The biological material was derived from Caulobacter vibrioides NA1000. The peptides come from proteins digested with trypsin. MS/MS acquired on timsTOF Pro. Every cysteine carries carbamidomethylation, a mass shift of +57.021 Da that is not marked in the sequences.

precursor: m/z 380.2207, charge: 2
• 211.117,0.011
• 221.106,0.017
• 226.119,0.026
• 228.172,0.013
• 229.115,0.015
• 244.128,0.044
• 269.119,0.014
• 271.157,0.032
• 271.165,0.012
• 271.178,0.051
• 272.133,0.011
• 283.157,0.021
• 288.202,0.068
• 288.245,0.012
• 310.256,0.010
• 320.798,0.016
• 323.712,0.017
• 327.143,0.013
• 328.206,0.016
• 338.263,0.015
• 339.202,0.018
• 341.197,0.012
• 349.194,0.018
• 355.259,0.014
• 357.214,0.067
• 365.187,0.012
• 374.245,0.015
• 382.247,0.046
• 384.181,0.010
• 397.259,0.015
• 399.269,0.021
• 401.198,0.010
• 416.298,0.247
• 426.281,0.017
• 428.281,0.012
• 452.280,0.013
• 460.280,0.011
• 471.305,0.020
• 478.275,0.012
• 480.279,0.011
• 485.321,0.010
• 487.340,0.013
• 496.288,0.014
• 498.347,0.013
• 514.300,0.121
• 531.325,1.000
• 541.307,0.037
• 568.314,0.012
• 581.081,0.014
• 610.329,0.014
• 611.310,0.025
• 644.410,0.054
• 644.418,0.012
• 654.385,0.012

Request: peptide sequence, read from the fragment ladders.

The precursor m/z of 380.2207 at charge 2+ translates to a neutral mass of 758.427 Da.

Starting from water plus a proton (19.018), the y series reads from the C-terminus:
y2 288.202: +269.184 = a gap (could be L/I + R, in either order)
y4 460.280: +172.078 = a gap (could be A + T, in either order)
y5 531.325: +71.045 = A
y6 644.410: +113.085 = L/I
Between the last y ion and the whole peptide (MH+): 115.02 = D

b ions: N-terminus first, starting mass one proton (1.007):
b2 229.115: +228.108 = a gap (could be D + L/I, or E + V, or M + P, in either order)
b4 401.198: +172.083 = a gap (could be A + T, in either order)
Step from the final b ion to the whole peptide (MH+ - H2O): 340.23 = a gap, not read here

From b 401.198, y 460.280 and the neutral mass: 101.04 = T
From b 401.198, y 288.202 and the neutral mass: 71.04 = A

That gives DLATA<gap 269.184>; these steps do not settle the rest. Each L may be isoleucine.

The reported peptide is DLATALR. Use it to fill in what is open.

LR accounts for the 269.184 gap (calc. 269.185).
Whole peptide: calculated 758.429 Da, measured 758.427.

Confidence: strong
Peaks accounted for:
288.202: y2
460.280: y4
531.325: y5
644.410: y6
229.115: b2
401.198: b4
271.178: y2-NH3
514.300: y5-NH3
226.119: internal ATA-H2O
244.128: internal ATA